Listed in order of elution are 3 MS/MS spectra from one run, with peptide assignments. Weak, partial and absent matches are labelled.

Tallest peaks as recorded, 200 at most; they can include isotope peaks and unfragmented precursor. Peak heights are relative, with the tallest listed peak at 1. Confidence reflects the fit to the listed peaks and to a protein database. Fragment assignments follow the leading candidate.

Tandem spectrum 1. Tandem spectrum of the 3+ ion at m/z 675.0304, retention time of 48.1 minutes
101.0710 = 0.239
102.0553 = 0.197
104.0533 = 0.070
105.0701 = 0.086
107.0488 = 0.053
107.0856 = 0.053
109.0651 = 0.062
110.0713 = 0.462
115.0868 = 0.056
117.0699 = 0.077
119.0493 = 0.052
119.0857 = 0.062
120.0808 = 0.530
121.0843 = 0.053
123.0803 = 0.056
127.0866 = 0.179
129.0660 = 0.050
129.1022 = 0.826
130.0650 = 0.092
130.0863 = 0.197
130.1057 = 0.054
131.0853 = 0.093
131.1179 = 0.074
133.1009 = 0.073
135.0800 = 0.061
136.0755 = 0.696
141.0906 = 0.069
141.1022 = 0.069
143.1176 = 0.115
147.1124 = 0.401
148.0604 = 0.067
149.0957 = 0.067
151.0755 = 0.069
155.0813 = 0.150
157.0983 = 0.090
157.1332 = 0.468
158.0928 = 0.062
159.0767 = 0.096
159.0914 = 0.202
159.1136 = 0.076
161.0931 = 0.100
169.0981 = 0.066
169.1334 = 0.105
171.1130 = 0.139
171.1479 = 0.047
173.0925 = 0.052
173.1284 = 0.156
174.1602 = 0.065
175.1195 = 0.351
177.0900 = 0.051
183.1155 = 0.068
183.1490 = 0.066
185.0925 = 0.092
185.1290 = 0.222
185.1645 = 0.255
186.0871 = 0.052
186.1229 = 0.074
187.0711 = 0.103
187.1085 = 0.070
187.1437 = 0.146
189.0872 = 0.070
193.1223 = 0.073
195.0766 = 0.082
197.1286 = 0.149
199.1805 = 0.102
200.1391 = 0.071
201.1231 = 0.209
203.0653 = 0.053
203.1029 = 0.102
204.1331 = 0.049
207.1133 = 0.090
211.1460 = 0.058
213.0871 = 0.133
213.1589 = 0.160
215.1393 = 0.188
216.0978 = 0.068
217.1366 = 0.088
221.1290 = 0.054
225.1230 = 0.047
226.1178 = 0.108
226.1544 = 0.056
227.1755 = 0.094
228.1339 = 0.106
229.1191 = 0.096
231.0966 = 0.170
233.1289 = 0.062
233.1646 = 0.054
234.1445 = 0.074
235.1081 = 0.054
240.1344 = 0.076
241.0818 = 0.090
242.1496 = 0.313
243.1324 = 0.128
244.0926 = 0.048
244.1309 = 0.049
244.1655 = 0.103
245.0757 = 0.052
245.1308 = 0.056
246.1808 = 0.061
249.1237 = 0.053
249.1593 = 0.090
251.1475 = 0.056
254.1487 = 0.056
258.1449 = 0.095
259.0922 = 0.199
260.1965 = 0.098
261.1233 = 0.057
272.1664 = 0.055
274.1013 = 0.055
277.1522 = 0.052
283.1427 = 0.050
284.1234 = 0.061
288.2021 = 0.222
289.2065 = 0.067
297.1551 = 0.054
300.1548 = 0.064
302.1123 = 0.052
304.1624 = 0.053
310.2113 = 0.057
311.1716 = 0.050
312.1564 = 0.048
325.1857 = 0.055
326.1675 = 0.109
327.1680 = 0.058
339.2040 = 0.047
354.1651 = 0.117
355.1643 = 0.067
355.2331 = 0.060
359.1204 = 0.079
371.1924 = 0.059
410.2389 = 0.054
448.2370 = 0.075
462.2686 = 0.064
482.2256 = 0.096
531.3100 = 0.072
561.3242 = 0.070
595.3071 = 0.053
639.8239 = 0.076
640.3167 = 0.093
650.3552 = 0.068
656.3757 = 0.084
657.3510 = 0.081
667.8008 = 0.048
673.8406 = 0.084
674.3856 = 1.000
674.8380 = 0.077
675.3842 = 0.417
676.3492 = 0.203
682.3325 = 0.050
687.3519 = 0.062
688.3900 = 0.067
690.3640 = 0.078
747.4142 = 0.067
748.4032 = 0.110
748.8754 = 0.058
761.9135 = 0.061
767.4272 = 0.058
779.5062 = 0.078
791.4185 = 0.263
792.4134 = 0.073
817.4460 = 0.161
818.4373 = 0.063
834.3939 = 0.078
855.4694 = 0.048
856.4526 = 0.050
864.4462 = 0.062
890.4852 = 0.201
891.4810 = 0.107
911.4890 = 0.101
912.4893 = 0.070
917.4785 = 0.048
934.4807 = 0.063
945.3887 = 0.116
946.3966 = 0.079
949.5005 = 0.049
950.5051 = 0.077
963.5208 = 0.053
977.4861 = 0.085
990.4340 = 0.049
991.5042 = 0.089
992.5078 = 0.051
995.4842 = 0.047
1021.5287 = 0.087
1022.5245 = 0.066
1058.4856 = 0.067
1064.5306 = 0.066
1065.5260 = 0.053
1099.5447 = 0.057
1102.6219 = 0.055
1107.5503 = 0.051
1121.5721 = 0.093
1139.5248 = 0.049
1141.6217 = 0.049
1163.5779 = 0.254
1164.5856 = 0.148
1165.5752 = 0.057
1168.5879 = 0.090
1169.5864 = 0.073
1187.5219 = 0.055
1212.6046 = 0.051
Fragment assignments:
mz,ion
101.0710,Q immonium
102.0553,a(1)
110.0713,H immonium
129.1022,y(1)-H2O
130.0863,y(1)-NH3
130.1057,y(1)-H2O 13C
147.1124,y(1)
173.1284,y(3)^2
231.0966,a(2)
241.0818,b(2)-H2O
246.1808,y(2)
259.0922,b(2)
354.1651,b(3)-H2O
482.2256,b(4)-H2O
531.3100,y(5)
595.3071,b(5)-H2O
639.8239,y(12)-H2O^2
640.3167,y(12)-NH3^2
761.9135,y(14)^2
767.4272,y(7)
911.4890,y(9)
912.4893,y(9) 13C
1021.5287,y(10)-H2O
1022.5245,y(10)-H2O 13C
1168.5879,b(10)
1169.5864,b(10) 13C
Putative peptide: EELQLLQEQGSHVGEVVK at M+1, probability 65% / other, probability 35%
Neutral mass: 2022.069 Da (M+1 peak)

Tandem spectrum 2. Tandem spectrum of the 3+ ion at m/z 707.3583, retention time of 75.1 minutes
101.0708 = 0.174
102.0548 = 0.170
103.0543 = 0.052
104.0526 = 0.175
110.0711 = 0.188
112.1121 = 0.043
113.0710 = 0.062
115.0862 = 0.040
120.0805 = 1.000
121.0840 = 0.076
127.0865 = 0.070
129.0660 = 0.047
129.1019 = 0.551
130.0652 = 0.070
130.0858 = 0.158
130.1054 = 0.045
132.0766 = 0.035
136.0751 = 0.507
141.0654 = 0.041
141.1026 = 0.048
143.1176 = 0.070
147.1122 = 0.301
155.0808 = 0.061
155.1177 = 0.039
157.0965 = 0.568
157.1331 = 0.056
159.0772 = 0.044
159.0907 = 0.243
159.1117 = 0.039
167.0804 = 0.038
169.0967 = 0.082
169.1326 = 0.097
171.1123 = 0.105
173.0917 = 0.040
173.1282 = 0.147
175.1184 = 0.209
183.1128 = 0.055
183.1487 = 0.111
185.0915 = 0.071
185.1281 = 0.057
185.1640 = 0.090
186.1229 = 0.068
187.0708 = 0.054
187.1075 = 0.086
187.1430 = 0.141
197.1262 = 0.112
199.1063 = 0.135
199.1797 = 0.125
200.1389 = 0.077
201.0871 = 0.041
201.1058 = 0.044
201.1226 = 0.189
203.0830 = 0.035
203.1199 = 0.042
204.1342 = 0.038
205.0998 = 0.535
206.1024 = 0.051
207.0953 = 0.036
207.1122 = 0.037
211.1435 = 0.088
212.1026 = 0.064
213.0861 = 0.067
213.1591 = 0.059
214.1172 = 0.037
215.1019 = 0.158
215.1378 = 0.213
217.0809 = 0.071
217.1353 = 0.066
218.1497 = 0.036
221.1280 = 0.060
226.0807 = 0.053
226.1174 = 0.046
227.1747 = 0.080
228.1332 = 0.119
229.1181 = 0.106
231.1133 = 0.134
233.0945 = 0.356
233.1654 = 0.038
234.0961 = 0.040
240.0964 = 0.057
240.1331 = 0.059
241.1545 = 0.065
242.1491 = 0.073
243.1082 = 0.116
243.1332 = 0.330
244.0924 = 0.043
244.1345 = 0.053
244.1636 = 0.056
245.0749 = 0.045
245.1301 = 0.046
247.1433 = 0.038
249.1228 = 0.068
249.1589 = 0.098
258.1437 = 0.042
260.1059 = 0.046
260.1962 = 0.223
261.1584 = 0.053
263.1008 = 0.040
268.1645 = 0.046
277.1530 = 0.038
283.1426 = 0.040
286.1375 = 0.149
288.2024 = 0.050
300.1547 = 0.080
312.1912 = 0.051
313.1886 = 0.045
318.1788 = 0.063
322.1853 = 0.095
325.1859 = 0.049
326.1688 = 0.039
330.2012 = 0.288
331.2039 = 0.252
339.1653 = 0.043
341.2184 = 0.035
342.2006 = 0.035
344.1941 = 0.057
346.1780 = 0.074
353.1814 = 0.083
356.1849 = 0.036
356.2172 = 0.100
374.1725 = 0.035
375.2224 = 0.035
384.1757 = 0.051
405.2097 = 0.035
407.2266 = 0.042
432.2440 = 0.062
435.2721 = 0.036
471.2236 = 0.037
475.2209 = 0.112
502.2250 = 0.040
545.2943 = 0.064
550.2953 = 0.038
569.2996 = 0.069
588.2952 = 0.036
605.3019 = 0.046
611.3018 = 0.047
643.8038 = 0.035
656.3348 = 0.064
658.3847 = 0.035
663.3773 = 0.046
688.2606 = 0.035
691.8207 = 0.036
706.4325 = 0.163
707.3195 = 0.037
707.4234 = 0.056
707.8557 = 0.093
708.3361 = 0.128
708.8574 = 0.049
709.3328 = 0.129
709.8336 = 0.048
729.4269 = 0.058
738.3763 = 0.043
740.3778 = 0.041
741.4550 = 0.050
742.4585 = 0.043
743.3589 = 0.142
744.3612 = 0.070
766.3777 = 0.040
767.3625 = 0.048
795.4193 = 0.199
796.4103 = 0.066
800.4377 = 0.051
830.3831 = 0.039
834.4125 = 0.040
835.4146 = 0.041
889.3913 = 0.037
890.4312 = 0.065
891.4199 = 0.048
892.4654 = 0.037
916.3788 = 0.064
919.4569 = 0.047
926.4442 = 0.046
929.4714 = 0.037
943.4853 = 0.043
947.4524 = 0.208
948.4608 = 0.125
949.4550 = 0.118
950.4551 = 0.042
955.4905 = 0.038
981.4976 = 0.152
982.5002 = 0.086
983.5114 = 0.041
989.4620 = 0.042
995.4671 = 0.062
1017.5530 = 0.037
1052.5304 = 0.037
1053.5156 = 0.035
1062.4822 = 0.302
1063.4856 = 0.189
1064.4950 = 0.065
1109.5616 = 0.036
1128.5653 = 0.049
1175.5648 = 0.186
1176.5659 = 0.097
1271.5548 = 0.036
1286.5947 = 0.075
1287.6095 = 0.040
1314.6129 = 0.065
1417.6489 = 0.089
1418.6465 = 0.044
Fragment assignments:
mz,ion
101.0708,Q immonium
102.0548,E immonium
104.0526,M immonium
110.0711,H immonium
120.0805,F immonium
121.0840,F immonium 13C
129.1019,y(1)-H2O
130.0858,y(1)-NH3
130.1054,y(1)-H2O 13C
147.1122,y(1)
205.0998,a(2)
206.1024,a(2) 13C
233.0945,b(2)
234.0961,b(2) 13C
260.1962,y(2)
286.1375,int LDG
318.1788,a(3)
341.2184,int LLN
346.1780,b(3)
356.2172,int LEL
374.1725,int MLE
375.2224,y(3)
432.2440,y(4)
475.2209,b(4)
569.2996,y(5)
643.8038,y(12)-NH3^2
656.3348,y(6)
709.3328,y(13)^2
709.8336,y(13)^2 13C
743.3589,y(7)
744.3612,y(7) 13C
890.4312,y(8)
943.4853,b(8)
947.4524,y(9)
948.4608,y(9) 13C
1062.4822,y(10)
1063.4856,y(10) 13C
1064.4950,y(10) 13C2
1175.5648,y(11)
1176.5659,y(11) 13C
1286.5947,y(12)-NH3
1417.6489,y(13)
1418.6465,y(13) 13C
Putative peptide: TMLELLNQLDGFSSHGDIK at M+2, probability 99%
Chemical formula: C92H148N24O31S; Neutral mass: 2119.053 Da (M+2 peak); Order taken from the database: T1-M2, N7-Q8

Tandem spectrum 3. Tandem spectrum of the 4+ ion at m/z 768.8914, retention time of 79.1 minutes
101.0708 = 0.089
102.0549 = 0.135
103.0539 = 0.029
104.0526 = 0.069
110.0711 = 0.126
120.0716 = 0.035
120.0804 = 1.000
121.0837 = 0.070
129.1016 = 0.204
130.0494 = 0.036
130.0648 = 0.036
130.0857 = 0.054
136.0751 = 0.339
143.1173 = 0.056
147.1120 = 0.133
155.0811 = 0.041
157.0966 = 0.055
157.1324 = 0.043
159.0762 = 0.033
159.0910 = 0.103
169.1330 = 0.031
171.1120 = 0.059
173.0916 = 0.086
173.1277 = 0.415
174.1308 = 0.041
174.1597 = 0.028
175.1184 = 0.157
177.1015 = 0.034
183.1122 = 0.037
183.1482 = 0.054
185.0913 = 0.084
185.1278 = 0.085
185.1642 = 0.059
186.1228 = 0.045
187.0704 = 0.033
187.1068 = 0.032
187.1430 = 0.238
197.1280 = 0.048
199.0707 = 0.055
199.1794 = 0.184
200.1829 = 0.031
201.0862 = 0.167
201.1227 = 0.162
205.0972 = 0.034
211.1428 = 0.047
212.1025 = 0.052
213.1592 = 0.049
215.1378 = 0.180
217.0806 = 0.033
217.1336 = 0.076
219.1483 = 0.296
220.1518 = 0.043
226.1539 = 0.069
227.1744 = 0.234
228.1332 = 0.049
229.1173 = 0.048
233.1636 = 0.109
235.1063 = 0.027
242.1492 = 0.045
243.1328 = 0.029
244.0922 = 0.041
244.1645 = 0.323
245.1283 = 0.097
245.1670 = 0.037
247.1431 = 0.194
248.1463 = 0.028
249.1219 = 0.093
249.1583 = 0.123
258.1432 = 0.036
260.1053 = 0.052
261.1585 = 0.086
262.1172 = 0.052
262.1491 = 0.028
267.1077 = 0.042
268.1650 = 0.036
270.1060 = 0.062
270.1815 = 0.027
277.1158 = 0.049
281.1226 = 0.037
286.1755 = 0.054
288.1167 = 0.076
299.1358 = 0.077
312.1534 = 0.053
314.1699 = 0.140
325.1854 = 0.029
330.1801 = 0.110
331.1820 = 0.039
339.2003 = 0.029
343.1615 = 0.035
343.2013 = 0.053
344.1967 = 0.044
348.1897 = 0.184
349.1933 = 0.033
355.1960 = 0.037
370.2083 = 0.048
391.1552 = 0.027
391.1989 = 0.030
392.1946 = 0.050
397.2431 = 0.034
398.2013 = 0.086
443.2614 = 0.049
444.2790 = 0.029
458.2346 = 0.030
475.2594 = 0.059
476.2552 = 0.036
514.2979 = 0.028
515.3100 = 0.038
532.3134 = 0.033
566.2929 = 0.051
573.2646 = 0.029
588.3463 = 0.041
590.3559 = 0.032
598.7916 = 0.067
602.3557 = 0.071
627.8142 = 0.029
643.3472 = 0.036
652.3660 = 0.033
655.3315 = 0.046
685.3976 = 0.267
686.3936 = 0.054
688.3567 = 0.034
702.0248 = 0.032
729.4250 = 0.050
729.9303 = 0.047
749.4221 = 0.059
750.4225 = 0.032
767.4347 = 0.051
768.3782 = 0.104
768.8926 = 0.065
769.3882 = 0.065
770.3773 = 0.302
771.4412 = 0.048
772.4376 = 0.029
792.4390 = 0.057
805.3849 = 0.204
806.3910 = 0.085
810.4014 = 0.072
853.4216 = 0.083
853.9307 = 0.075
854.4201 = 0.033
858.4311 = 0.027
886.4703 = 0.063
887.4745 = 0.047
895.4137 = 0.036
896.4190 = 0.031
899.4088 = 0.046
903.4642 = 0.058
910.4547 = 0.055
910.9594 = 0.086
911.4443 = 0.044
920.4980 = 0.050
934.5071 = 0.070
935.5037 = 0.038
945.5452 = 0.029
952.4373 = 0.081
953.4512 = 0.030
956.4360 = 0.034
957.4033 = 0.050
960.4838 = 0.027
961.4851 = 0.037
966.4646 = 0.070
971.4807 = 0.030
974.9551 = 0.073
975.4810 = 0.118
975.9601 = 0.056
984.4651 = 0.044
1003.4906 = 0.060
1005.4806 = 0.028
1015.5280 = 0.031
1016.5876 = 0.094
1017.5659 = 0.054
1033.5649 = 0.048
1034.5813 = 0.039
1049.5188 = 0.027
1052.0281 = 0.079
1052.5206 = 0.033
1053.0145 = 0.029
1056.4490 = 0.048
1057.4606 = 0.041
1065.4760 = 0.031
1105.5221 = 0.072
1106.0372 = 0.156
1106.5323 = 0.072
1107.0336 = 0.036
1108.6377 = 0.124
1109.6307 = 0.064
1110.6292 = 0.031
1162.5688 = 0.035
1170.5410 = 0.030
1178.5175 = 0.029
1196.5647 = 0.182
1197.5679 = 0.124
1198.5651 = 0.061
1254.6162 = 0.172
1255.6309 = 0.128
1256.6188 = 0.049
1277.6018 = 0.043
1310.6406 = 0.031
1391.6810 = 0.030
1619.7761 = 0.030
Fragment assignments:
mz,ion
102.0549,E immonium
104.0526,M immonium
110.0711,H immonium
120.0804,F immonium
121.0837,F immonium 13C
129.1016,y(1)-H2O
130.0857,y(1)-NH3
147.1120,y(1)
159.0910,W immonium
219.1483,a(2)
220.1518,a(2) 13C
226.1539,y(2)-H2O
228.1332,int LGG
244.1645,y(2)
245.1670,y(2) 13C
247.1431,b(2)
248.1463,b(2) 13C
249.1583,y(5)-H2O^2
258.1432,int SLG
262.1172,int GGF
268.1650,int TLA-H2O
270.1060,int AES-H2O
286.1755,int TLA
288.1167,int AES
314.1699,int LAE
330.1801,b(3)-H2O
331.1820,b(3)-H2O 13C
348.1897,b(3)
349.1933,b(3) 13C
443.2614,b(4)-H2O
444.2790,y(4)
514.2979,b(5)-H2O
515.3100,y(5)
532.3134,b(5)
627.8142,y(11)^2
643.3472,b(6)-H2O
652.3660,y(6)
810.4014,y(14)^2
858.4311,y(15)-NH3^2
910.4547,y(16)^2
910.9594,y(16)^2 13C
966.4646,y(17)-NH3^2
971.4807,y(9)
975.4810,b(27)^3
1105.5221,y(20)^2
1254.6162,y(11)
1391.6810,y(12)
1619.7761,y(14)
Putative peptide: VFTLAESLGGFESLVEHPWSMTHASIPK at M+2, probability 90%
Chemical formula: C141H212N34O41S; Neutral mass: 3071.536 Da (M+2 peak); Order taken from the database: V1-F2, L4-A5, E6-L8, G9-E12, S13-L14, V15-E16, P18-W19, S20-T22, S25-I26

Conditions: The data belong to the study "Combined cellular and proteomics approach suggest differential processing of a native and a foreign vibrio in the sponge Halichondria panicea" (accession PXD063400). The sample originates from Halichondria panicea. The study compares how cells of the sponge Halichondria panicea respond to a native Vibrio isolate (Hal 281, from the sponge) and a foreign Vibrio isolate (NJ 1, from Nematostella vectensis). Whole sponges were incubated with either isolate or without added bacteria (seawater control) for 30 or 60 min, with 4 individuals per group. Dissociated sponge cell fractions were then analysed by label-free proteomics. The sample: material: dissociated sponge cells. Digestion enzyme: trypsin. Acquisition details: instrument Q Exactive Plus, fragmentation HCD.